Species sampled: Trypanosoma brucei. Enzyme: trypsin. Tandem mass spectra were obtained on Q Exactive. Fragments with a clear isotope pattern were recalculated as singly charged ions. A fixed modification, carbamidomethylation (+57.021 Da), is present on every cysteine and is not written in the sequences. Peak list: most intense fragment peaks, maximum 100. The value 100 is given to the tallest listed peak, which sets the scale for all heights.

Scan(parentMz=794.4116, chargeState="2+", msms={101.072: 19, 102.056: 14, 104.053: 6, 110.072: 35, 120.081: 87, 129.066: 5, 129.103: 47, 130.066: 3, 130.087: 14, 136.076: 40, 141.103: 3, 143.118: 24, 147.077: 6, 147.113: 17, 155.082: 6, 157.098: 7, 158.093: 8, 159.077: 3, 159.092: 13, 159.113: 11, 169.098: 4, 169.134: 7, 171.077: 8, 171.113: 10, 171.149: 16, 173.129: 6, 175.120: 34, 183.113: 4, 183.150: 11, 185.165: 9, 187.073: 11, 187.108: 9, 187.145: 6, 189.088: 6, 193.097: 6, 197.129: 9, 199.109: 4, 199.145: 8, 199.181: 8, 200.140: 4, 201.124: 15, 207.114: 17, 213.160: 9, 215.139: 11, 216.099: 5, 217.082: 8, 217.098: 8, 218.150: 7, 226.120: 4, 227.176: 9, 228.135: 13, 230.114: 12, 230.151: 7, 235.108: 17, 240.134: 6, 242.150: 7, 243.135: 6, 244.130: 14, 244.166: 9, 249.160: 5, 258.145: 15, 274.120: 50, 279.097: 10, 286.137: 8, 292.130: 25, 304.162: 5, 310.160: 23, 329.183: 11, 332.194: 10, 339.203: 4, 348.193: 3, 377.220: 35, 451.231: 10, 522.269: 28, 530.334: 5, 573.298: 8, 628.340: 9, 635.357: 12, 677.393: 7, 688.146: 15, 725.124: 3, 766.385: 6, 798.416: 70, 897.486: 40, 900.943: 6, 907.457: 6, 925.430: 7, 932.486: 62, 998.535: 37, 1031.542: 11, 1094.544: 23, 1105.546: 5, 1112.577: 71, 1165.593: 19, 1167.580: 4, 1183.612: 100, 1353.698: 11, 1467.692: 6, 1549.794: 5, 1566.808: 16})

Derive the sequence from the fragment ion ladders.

Neutral precursor mass: 1586.809 Da, from m/z 794.4116 at charge 2+.

y ions: C-terminus first, starting mass water plus a proton (19.018):
y1 175.120: +156.102 = R
y2 304.162: +129.042 = E
y3 451.231: +147.069 = F
y4 522.269: +71.038 = A
y5 635.357: +113.088 = L/I
y6 798.416: +163.059 = Y
y7 897.486: +99.070 = V
y8 998.535: +101.049 = T
y9 1112.577: +114.042 = N
y10 1183.612: +71.035 = A
Final y -> MH+: 404.20 = a gap of unknown composition

Series: b; read from: N-terminus; start: a proton (1.007):
b2 235.108: +234.101 = possibly A + Y, or F + S, or H + P
b3 292.130: +57.022 = G

The complement of y 1183.612 lies 113.08 from b 292.130: L/I

Result: [gap 234.101]GLANTVYLAFER, incomplete where a mass is shown. L = Leu or Ile.

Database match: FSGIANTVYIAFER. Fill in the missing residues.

234.101: FS, 234.100 by calculation
The whole peptide comes to 1586.809 Da, against 1586.809 measured.

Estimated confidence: confident
Interpreted peaks:
- 1183.612: y10
- 120.081: imm. F
- 1112.577: y9
- 798.416: y6
- 274.120: b3-18
- 897.486: y7
- 136.076: imm. Y
- 998.535: y8
- 175.120: y1
- 522.269: y4
- 292.130: b3
- 143.118: int(GI-28)
- 1165.593: y10-18
- 235.108: b2
- 207.114: a2
- 201.124: int(TV)
- 258.145: int(SGI)
- 102.056: imm. E
- 635.357: y5
- 329.183: int(SGIA)
- 451.231: y3
- 171.113: int(GI)
- 217.098: b2-18
- 158.093: y1-17
- 242.150: int(GIA)
- 173.129: int(TV-28)
- 240.134: int(SGI-18)
- 304.162: y2
- 216.099: int(NT)
- 183.113: int(TV-18)
- 348.193: int(YIA)